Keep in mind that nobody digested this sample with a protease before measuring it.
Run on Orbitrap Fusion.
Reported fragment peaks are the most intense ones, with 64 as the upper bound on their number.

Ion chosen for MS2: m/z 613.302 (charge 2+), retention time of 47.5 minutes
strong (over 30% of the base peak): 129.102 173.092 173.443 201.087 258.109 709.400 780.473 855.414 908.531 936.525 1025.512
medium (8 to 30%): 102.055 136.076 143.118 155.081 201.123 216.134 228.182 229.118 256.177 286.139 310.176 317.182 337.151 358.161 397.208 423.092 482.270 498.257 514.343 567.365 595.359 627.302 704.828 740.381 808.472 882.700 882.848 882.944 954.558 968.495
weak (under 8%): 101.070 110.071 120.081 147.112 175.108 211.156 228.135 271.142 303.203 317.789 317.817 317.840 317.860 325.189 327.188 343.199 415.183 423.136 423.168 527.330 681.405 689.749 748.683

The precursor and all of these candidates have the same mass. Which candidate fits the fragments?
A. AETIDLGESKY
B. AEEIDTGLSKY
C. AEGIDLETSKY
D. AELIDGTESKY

C
b and y ions with a match: 4 for A, 4 for B, 10 for C and 5 for D.

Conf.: 99%
Annotation:
102.055 → immonium E
136.076 → immonium Y
173.092 → a2
201.087 → b2
258.109 → b3
286.139 → int(GID)
310.176 → y2
317.182 → int(TSK)
358.161 → int(DLE)
397.208 → y3
415.183 → int(EGID)
498.257 → y4
627.302 → y5
740.381 → y6
855.414 → y7
968.495 → y8
1025.512 → y9